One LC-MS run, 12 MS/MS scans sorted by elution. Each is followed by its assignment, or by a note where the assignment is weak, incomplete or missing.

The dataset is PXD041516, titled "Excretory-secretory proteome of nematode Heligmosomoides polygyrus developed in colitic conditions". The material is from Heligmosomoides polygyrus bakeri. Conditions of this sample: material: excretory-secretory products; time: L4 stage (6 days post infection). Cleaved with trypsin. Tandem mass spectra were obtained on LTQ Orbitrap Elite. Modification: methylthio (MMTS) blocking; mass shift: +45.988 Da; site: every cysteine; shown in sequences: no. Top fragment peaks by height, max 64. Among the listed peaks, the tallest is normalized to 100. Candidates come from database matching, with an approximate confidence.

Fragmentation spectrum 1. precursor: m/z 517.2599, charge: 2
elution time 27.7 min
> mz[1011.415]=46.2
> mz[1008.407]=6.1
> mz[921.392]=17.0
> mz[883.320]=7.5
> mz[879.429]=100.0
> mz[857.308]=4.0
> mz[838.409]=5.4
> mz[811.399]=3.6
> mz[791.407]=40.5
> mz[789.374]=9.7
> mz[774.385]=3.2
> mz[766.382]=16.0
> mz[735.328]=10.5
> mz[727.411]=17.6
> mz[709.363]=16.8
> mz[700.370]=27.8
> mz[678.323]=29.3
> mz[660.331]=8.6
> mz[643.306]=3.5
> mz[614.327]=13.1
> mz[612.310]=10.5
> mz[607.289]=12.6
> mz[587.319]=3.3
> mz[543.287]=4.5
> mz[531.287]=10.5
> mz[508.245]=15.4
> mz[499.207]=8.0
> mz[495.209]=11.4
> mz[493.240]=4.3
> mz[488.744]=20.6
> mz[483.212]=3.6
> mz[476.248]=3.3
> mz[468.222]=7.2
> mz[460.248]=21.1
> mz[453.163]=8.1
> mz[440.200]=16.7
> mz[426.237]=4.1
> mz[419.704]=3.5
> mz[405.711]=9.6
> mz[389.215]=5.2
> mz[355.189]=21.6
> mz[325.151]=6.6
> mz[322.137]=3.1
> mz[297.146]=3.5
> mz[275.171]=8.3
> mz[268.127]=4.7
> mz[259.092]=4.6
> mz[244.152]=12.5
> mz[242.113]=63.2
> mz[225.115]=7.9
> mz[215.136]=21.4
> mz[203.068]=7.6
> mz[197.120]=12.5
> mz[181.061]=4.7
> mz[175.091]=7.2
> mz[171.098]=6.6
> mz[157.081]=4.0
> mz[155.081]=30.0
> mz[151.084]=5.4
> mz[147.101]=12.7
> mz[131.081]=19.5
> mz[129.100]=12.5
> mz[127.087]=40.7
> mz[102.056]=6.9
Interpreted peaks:
102.056,a1
215.136,a2
275.171,y2
389.215,y3
460.248,y4
483.212,b4-H2O
531.287,y5
660.331,y6
789.374,y7
Possible identities:
#1 ELEEAANKQ selected as M+2 (85%)

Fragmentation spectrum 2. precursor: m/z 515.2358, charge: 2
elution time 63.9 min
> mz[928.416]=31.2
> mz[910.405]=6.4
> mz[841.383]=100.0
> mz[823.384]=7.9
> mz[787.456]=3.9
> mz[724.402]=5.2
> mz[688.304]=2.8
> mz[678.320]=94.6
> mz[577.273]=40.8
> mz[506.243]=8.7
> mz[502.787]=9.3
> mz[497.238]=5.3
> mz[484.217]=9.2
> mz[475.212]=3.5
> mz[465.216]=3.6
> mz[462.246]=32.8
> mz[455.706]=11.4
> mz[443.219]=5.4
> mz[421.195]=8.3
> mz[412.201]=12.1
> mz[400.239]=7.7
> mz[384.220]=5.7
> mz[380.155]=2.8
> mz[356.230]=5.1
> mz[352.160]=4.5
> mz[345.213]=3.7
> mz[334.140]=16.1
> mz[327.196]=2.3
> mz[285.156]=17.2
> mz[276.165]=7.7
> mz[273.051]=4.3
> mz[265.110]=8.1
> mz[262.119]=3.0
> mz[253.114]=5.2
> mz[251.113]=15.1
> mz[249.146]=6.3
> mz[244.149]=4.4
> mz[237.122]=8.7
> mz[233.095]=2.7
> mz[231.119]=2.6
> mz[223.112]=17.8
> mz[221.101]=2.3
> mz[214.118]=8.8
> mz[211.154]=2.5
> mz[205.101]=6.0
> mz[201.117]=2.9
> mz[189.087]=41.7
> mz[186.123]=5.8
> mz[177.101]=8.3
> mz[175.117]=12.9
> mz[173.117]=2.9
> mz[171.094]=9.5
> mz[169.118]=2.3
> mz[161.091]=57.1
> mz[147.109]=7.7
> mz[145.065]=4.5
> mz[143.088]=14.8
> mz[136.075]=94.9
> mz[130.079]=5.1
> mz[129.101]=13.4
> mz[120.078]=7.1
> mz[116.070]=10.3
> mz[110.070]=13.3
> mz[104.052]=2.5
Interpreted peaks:
136.075,imm(Y)
161.091,a2
175.117,y1
189.087,b2
276.165,y2
334.140,b3-H2O
421.195,y6++
455.706,y7-H2O++
462.246,y3
577.273,y4
678.320,y5
841.383,y6
910.405,y7-H2O
928.416,y7
Possible identities:
#1 TSYTDWTR (99%)

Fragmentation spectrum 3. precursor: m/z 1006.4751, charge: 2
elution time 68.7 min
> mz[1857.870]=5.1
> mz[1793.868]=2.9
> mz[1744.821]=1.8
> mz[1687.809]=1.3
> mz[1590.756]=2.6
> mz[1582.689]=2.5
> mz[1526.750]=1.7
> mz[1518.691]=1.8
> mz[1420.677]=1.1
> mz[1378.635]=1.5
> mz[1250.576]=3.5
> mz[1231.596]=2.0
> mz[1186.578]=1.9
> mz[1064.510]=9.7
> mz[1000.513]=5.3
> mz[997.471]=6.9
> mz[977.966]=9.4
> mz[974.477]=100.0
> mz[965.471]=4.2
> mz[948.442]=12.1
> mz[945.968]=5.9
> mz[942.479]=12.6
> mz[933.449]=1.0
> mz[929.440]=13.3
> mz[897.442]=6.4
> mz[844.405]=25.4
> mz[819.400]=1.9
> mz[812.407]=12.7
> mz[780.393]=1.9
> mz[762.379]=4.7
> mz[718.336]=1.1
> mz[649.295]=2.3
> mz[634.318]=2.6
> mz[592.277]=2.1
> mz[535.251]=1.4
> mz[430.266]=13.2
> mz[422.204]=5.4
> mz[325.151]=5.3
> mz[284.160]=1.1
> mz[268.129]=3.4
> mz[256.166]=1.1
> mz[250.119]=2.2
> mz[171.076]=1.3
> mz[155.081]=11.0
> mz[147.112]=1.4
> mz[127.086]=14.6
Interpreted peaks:
127.086,a2
147.112,y1
155.081,b2
171.076,int P[Oxidation]G
250.119,b3-H2O
268.129,b3
284.160,int P[Oxidation]GL
325.151,b4
422.204,b5
430.266,y4
535.251,b6
592.277,b7
634.318,y6
649.295,b8
762.379,b9
812.407,y17-CH4SO++
819.400,b10
844.405,y17++
897.442,y19-CH4SO++
929.440,y19++
945.968,y20-CH4SO++
948.442,b11
974.477,p-CH4SO++
977.966,y20++
997.471,p-H2O++
1000.513,y10-CH4SO
1064.510,y10
1186.578,y12-CH4SO
1231.596,b14
1250.576,y12
1378.635,b15
1420.677,y14
1518.691,b17-CH4SO
1526.750,y16-CH4SO
1582.689,b17
1590.756,y16
1687.809,y17
1744.821,y18
1793.868,y19-CH4SO
1857.870,y19
Possible identities:
#1 GPP[Oxidation]GPP[Oxidation]GGLGEP[Oxidation]GLM[Oxidation]GM[Oxidation]P[Oxidation]GLK (40%)

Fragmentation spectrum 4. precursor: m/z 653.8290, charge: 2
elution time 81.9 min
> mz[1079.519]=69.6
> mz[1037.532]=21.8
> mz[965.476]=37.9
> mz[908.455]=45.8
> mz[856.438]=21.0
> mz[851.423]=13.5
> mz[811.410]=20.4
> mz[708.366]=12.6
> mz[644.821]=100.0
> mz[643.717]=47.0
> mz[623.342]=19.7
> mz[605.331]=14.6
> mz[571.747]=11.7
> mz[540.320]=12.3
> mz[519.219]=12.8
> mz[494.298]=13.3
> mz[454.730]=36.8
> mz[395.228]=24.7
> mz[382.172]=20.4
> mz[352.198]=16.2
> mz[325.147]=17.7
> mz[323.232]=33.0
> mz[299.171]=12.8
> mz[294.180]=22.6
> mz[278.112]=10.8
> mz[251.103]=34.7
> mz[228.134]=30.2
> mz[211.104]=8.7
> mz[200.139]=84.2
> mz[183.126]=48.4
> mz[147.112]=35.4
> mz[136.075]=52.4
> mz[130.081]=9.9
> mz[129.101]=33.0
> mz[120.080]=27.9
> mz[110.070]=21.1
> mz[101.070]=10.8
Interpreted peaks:
101.070,a1
120.080,imm(F)
129.101,y1-H2O
147.112,y1
200.139,a2
228.134,b2
294.180,y2
325.147,b3-NH3
382.172,b4-NH3
395.228,y3
454.730,y8++
494.298,y4
605.331,y5-H2O
623.342,y5
644.821,p-H2O++
811.410,y7
908.455,y8
965.476,y9
1079.519,y10
Possible identities:
#1 QVNGPGMQ[Deamidated]VTFK (98%)

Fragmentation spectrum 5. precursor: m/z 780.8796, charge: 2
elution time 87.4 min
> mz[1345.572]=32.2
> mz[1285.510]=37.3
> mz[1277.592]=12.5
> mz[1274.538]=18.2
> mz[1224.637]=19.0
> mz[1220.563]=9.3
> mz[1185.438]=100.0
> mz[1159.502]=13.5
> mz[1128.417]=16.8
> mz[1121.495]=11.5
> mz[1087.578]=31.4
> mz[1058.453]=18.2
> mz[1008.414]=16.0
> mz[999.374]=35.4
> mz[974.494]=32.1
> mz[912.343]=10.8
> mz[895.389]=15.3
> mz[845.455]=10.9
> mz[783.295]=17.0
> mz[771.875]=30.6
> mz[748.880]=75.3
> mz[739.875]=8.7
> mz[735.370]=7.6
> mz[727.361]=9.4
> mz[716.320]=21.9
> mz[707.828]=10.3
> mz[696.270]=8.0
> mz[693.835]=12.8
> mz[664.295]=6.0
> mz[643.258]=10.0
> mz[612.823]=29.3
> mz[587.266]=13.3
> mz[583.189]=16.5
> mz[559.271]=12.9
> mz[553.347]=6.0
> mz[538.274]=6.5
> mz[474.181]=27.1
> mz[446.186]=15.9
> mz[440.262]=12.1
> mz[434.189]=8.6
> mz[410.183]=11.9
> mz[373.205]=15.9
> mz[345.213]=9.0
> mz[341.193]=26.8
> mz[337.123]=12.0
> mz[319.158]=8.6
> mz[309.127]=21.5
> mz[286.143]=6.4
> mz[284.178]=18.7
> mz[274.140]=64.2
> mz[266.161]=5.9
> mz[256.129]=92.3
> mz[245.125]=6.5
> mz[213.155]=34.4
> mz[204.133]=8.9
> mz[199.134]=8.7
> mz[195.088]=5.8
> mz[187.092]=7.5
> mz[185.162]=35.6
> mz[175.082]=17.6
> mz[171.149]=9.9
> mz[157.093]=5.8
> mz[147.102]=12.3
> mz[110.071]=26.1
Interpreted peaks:
110.071,imm(H)
266.161,y2-H2O
309.127,a2
337.123,b2
341.193,y3
410.183,b3-CH4SO
440.262,y4
446.186,a3
474.181,b3
553.347,y5
559.271,a4
587.266,b4
612.823,y10++
707.828,b11++
748.880,p-CH4SO++
771.875,p-H2O++
845.455,y7
974.494,y8
1008.414,b7
1087.578,y9
1121.495,b8
1220.563,b9
1224.637,y10
1277.592,b10
Possible identities:
#1 [Delta:H(2)C(2)]-M[Oxidation]YHIEYEIVGHK (50%)

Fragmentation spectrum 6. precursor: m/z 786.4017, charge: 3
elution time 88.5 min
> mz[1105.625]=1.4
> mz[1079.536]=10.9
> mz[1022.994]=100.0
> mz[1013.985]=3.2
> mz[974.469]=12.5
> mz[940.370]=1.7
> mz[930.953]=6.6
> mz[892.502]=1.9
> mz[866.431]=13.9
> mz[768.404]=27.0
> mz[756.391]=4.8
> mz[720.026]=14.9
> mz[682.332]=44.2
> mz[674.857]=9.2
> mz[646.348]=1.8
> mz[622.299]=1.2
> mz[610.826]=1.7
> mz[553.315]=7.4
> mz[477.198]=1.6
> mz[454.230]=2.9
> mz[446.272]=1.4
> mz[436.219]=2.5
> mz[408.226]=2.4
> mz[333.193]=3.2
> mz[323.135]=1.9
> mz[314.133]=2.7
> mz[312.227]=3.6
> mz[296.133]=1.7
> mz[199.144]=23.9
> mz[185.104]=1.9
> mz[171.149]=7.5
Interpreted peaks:
171.149,a2
199.144,b2
312.227,b3
314.133,int PSE
477.198,int PSEY
553.315,y11++
610.826,y12++
646.348,y13++
674.857,y14++
682.332,y20+++
720.026,y21+++
756.391,y15++
866.431,y17++
892.502,y9
930.953,y18++
974.469,y19++
1013.985,y20-H2O++
1022.994,y20++
1079.536,y21++
1105.625,y11
Possible identities:
#1 VVIPSEYGYGADGRPPQIPGGAR selected as M+1 (90%)

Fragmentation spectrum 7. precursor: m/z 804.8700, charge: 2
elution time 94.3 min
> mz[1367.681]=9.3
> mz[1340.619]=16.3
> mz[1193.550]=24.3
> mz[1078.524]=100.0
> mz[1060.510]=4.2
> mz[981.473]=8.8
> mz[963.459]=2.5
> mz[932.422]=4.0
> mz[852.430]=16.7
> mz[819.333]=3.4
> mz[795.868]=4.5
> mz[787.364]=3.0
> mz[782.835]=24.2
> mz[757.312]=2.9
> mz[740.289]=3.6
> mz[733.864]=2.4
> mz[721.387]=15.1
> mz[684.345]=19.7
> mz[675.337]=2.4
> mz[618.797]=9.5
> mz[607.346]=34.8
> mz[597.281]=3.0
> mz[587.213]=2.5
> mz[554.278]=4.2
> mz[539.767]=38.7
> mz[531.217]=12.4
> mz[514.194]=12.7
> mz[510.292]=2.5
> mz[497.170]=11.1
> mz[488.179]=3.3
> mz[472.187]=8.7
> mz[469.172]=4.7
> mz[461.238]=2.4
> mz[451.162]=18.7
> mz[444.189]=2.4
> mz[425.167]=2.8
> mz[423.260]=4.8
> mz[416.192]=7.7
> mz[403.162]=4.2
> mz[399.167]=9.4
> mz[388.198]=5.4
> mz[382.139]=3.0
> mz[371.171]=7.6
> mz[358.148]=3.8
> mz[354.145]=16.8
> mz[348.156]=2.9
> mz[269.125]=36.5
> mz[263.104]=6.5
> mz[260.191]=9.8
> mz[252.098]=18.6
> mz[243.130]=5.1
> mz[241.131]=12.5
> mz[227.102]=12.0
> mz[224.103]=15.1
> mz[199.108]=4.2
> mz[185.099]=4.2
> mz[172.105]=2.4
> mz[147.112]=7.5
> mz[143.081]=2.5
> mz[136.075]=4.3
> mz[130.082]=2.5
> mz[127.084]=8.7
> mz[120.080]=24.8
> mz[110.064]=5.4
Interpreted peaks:
120.080,imm(F)
136.075,imm(Y)
147.112,y1
199.108,int PE-CO
227.102,int PE
241.131,a2
252.098,b2-NH3
263.104,int FD
269.125,b2
348.156,int PSY
388.198,a3
399.167,b3-NH3
416.192,b3
423.260,y3
461.238,int PSYL
472.187,int PEMN
510.292,y4
514.194,b4-NH3
531.217,b4
539.767,y9++
597.281,y10++
607.346,y5
721.387,y6
740.289,b6-NH3
757.312,b6
795.868,p-H2O++
852.430,y7
963.459,y8-H2O
981.473,y8
1060.510,y9-H2O
1078.524,y9
1193.550,y10
1340.619,y11
Possible identities:
#1 [Delta:H(2)C(2)]-QNFDPEMNPSYLK (85%)

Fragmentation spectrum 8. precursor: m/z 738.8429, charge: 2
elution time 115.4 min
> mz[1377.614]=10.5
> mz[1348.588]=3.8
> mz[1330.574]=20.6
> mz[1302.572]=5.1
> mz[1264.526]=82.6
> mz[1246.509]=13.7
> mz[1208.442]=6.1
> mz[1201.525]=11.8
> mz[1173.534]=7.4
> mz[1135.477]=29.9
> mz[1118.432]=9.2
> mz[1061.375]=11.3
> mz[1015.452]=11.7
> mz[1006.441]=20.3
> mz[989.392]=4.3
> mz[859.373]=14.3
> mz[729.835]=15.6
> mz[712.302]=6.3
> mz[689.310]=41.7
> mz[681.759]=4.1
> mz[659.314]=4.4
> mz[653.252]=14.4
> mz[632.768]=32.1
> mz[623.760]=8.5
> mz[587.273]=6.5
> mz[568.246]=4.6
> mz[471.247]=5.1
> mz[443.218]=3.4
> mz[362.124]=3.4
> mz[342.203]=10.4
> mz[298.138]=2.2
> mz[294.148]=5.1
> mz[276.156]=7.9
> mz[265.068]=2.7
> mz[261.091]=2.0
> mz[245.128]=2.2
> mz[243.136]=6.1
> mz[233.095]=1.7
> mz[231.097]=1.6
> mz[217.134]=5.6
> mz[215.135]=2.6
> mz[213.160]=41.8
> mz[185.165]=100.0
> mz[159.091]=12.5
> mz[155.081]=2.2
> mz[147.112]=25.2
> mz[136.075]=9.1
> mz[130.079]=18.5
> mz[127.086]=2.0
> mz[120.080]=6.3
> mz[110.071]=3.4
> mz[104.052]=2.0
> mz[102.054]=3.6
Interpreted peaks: none made
Possible identities: unknown

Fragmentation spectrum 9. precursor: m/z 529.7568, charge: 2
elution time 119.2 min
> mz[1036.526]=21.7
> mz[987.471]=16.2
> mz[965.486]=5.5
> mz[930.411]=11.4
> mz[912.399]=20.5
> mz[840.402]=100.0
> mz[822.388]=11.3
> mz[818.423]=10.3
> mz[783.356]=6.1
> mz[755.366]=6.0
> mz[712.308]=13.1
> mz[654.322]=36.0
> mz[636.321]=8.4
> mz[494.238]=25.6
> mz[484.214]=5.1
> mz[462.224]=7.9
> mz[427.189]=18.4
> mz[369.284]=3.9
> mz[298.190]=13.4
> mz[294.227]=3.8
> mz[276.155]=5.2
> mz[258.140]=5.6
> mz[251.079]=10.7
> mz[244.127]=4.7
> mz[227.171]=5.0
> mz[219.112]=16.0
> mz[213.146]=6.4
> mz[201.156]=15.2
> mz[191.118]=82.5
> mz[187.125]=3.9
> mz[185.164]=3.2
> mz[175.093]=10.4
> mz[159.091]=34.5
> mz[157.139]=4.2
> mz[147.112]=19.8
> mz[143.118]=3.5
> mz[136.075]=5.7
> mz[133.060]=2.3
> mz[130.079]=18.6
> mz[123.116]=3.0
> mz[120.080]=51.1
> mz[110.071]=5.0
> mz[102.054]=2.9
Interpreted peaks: none made
Possible identities: no reliable match

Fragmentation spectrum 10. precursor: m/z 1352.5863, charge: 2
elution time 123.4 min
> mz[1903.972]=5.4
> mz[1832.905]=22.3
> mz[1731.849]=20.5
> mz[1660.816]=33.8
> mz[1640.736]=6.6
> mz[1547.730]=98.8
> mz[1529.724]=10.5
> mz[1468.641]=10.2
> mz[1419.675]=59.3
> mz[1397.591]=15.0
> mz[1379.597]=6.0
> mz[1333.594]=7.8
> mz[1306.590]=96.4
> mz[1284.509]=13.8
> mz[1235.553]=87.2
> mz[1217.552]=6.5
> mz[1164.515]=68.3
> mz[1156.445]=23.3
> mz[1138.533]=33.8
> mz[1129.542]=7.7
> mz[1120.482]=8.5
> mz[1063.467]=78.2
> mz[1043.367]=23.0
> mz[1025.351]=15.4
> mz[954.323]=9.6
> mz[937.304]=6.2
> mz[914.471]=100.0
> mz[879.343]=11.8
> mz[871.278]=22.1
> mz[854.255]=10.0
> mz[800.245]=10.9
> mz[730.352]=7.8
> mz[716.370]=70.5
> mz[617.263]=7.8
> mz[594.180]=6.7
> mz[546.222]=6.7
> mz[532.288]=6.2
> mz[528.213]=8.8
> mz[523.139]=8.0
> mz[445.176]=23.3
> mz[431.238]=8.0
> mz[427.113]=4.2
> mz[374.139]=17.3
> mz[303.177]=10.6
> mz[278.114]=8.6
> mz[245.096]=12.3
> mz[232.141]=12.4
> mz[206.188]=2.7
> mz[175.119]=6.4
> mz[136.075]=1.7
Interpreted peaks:
136.075,imm(Y)
175.119,y1
232.141,y2
245.096,int PM[Oxidation]
278.114,b2
303.177,y3
374.139,int PM[Oxidation]E
427.113,b3
431.238,y4
445.176,int PM[Oxidation]EA
523.139,int CPM[Oxidation]E
532.288,y5
546.222,int PM[Oxidation]EAT
617.263,int PM[Oxidation]EATA
716.370,y7
800.245,b6
854.255,b7-NH3
871.278,b7
914.471,y9
954.323,b8-H2O
1025.351,b9-H2O
1043.367,b9
1063.467,y10
1156.445,b10
1164.515,y11
1217.552,y12-H2O
1235.553,y12
1284.509,b11
1306.590,y13
1333.594,b12-CH4SO
1397.591,b12
1419.675,y14
1468.641,b13
1529.724,y15-H2O
1547.730,y15
1660.816,y16
1731.849,y17
1832.905,y18
Possible identities:
#1 YNCPM[Oxidation]EATAIQLAATCPTPSTQAGR selected as M+1 (80%)
#2 YNCP[Oxidation]MEATAIQLAATCPTPSTQAGR selected as M+1 (20%)
These differ only in where the modification sits.

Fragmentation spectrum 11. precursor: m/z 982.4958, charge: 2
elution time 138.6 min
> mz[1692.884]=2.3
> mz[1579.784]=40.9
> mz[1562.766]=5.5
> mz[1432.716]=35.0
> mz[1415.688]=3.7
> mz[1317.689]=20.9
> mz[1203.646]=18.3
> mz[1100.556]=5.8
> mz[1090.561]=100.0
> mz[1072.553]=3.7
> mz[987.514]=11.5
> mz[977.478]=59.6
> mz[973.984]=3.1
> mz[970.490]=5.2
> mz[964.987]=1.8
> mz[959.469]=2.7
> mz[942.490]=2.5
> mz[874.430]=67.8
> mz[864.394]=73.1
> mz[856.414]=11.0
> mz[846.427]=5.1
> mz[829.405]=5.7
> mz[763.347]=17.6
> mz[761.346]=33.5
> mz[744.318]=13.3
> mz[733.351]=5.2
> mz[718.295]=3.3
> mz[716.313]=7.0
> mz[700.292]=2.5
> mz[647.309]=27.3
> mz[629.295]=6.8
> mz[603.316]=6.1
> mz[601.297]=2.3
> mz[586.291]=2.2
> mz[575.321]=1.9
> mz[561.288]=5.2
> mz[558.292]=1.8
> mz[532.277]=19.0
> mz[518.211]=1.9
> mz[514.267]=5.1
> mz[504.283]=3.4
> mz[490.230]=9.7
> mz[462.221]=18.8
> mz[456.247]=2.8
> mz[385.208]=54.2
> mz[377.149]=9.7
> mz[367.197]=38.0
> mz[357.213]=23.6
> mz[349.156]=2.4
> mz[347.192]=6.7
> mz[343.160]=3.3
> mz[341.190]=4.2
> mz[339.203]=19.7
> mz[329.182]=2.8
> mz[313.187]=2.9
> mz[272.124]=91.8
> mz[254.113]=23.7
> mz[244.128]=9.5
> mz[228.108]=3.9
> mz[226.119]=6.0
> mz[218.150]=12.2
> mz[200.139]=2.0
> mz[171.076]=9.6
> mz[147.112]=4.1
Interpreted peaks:
147.112,y1
171.076,b2
200.139,y2-H2O
218.150,y2
244.128,a3
254.113,b3-H2O
272.124,b3
329.182,y3-H2O
343.160,int DNI
347.192,y3
357.213,a4
367.197,b4-H2O
385.208,b4
456.247,int DNIL
462.221,y4
490.230,int IFDN
504.283,a5
514.267,b5-H2O
532.277,b5
561.288,y5
629.295,b6-H2O
647.309,b6
733.351,a7
744.318,b7-NH3
761.346,b7
763.347,y7
856.414,b8-H2O
864.394,y8
874.430,b8
959.469,y9-H2O
970.490,b9-NH3
973.984,p-NH3++
977.478,y9
987.514,b9
1072.553,y10-H2O
1090.561,y10
1203.646,y11
1317.689,y12
1415.688,y13-NH3
1432.716,y13
1562.766,y14-NH3
1579.784,y14
Possible identities:
#1 [Delta:H(2)C(2)]-SGTIFDNILITDSVDEAK (85%)

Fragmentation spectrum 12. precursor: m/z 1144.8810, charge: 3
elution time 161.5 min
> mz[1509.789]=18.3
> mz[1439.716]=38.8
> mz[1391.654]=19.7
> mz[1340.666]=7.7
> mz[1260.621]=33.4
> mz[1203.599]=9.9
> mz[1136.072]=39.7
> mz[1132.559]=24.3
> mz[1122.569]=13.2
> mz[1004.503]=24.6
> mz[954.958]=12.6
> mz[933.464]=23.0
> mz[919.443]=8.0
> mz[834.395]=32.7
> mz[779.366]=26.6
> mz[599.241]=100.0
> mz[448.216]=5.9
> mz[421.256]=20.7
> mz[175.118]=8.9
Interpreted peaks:
175.118,y1
448.216,y4
834.395,y8
919.443,b18++
933.464,y9
954.958,b19++
1004.503,y10
1132.559,y11
1203.599,y12
1260.621,y13
1340.666,b13
1391.654,y14
1439.716,b14
Possible identities:
#1 LSGDSMAITHVLDVPDDAAMMGAQAVSAVETGDR selected as M+2 (90%)